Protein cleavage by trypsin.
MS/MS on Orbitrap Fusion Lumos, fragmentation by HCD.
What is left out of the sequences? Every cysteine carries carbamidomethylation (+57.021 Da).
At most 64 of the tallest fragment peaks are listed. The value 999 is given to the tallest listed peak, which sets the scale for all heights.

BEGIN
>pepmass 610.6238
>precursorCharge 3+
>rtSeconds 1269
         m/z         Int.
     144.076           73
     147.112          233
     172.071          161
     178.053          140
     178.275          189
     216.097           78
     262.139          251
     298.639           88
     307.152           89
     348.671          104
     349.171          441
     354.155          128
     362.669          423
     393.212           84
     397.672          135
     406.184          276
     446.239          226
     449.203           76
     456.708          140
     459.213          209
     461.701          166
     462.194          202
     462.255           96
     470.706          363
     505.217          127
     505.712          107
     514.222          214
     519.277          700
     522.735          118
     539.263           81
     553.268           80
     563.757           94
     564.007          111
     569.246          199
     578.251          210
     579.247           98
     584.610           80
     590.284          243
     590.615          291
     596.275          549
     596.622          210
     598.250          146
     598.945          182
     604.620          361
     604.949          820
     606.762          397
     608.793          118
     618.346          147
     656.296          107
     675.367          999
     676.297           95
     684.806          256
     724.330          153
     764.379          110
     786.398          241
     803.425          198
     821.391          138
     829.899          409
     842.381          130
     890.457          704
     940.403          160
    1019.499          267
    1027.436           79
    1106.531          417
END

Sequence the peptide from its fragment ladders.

The precursor sits at m/z 610.6238 with charge 3+, so the neutral mass is 1828.850 Da.

From the C-terminus, the y series, with water plus one proton (19.018) as its origin:
y1 147.112: +128.094 = K
y2 262.139: +115.027 = D
y3 349.171: +87.032 = S
y4 462.255: +113.084 = L/I
y5 519.277: +57.022 = G
y6 618.346: +99.069 = V
y7 675.367: +57.021 = G
y8 803.425: +128.058 = Q
y9 890.457: +87.032 = S
y10 1019.499: +129.042 = E
y11 1106.531: +87.032 = S
Last y ion to MH+: 723.33 = unidentified residues

b ions: N-terminus first, starting mass one proton (1.007):
b ion 172.071: +171.064 = tentatively G + N, order unknown
b ion 459.213: +287.142 = tentatively M + R, or T + W, order unknown
b ion 596.275: +137.062 = H
b ion 724.330: +128.055 = Q
b ion 940.403: +216.073 = tentatively D + T, or E + S, order unknown
b ion 1027.436: +87.033 = S

Combined: <gap 171.064><gap 287.142>HQSESQGVGLSDK. These steps give only the mass of each gap. L stands for leucine or isoleucine, which have the same mass.

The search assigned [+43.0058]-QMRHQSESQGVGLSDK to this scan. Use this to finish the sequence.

[+43.0058]-Q accounts for the 171.064 gap (calc. 171.064).
MR accounts for the 287.142 gap (calc. 287.142).
The peptide's calculated mass is 1828.849 Da.

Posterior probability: 90%
Fragment matches:
675.367 → y7
604.949 → prec-NH3+++
890.457 → y9
519.277 → y5
596.275 → b4
349.171 → y3
362.669 → b5++
1106.531 → y11
829.899 → y15++
606.762 → b10++
470.706 → b7++
604.620 → prec-H2O+++
406.184 → b6++
1019.499 → y10
684.806 → b12++
262.139 → y2
786.398 → y8-NH3
147.112 → y1
514.222 → b8++
578.251 → b9++
459.213 → b3
462.194 → b7-NH3++
569.246 → b9-H2O++
803.425 → y8
461.701 → b7-H2O++
172.071 → b1
940.403 → b7
724.330 → b5
618.346 → y6
598.250 → b10-NH3++
821.391 → y15-NH3++
397.672 → b6-NH3++
842.381 → b15++
354.155 → b5-NH3++
505.217 → b8-H2O++
608.793 → y12-H2O++
764.379 → y14++
505.712 → b8-NH3++
656.296 → b11++
579.247 → b4-NH3
462.255 → y4
676.297 → b12-NH3++
298.639 → b4++
393.212 → y8-H2O++
553.268 → int MRHQ
1027.436 → b8
216.097 → int QS
144.076 → a1